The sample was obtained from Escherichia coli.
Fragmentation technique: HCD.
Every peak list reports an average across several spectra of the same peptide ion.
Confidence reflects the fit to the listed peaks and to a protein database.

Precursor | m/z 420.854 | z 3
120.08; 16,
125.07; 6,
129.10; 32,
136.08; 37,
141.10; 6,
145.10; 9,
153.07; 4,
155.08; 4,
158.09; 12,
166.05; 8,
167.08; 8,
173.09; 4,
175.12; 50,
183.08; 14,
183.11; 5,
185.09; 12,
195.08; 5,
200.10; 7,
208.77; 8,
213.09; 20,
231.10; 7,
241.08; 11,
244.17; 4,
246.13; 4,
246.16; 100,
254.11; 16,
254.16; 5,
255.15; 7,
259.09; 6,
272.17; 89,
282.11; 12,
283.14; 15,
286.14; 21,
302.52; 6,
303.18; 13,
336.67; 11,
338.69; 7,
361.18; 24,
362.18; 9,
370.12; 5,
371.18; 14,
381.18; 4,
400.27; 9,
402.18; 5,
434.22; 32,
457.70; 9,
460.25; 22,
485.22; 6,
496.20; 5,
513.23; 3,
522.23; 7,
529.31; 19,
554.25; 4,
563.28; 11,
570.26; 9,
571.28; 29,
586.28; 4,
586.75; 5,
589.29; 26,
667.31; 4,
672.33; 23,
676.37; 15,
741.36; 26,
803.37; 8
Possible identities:
1. AQEEMTHMQR [99%]
Molecular formula: C49H81N17O18S2 | Share of listed intensity explained: 27% | Cleavages seen: 7 of 9 | Protein match: Bacterial non-heme ferritin (ftnA, P0A998) | Protein positions: 47-56 | Taxon: Escherichia coli | Order taken from the database: A1-Q2
Peak labels:
158.09	y1-NH3
175.12	y1
183.08	b2-NH3
200.10	b2
286.14	y4++
303.18	y2
336.67	y5++
402.18	y6++
434.22	y3
457.70	y7-H2O++
522.23	y8-H2O++
554.25	y4-NH3
571.28	y4
586.75	y9-NH3++
672.33	y5
803.37	y6